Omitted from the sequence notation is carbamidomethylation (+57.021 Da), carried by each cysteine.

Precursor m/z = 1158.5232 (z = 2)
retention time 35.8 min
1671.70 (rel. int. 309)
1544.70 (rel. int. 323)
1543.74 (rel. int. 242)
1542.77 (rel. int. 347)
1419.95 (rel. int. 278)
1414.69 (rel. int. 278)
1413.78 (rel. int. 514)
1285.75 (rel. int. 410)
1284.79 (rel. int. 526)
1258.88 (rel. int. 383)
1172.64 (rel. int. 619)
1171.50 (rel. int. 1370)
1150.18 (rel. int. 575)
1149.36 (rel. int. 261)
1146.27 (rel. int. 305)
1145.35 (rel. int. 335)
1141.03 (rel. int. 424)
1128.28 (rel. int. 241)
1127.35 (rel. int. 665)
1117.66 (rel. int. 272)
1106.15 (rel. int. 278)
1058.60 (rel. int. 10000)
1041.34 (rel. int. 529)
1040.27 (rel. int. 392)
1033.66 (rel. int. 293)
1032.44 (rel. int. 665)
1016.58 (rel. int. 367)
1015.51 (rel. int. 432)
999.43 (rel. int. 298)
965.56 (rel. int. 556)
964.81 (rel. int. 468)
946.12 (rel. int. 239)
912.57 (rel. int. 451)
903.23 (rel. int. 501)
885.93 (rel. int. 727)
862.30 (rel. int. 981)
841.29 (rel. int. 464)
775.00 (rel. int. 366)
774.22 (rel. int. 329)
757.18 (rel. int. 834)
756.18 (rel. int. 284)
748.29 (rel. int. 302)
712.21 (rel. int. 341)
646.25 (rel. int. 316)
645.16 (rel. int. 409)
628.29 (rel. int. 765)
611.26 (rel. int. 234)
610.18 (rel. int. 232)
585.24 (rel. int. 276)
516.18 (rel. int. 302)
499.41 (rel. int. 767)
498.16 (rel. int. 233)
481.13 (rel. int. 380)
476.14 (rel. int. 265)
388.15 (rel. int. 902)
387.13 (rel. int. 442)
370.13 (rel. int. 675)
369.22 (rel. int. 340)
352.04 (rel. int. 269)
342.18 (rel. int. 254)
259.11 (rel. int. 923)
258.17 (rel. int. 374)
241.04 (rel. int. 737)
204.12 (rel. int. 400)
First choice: QEEEEEEELLPVNGSQEEAK
Match probability: 0.99
PTMs: none
Precursor mass error: +1.3 ppm
Matched intensity: 67%
From protein: Podocalyxin-like protein 2 (PODXL2, Q9NZ53)
Marked peaks:
241.04,b(2)-NH3+
258.17,b(2)+
369.22,b(3)-H2O+
370.13,b(3)-NH3+
387.13,b(3)+
476.14,y(4)+
498.16,b(4)-H2O+
516.18,b(4)+
628.29,b(5)-NH3+
645.16,b(5)+
748.29,y(7)+
756.18,b(6)-H2O+
757.18,b(6)-NH3+
774.22,b(6)+
862.30,y(8)+
903.23,b(7)+
965.56,y(17)++
1015.51,b(8)-NH3+
1032.44,b(8)+
1058.60,y(10)+
1127.35,b(9)-H2O+
1128.28,b(9)-H2O+ M+1
1145.35,b(9)+
1146.27,b(9)+ M+1
1171.50,y(11)+
1172.64,y(11)+ M+1
1284.79,y(12)+
1285.75,y(12)+ M+1
1413.78,y(13)+
1414.69,y(13)+ M+1
1542.77,y(14)+
1543.74,y(14)+ M+1
1671.70,y(15)+

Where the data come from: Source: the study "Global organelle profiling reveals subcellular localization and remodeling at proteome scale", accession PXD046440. The study covers Homo sapiens and Human coronavirus OC43. Sample details: strain: HEK293; material: cells. The proteins were cleaved with trypsin. MS/MS on Orbitrap Fusion Lumos, fragmentation by HCD. Fragment tolerance: 0.5 m/z.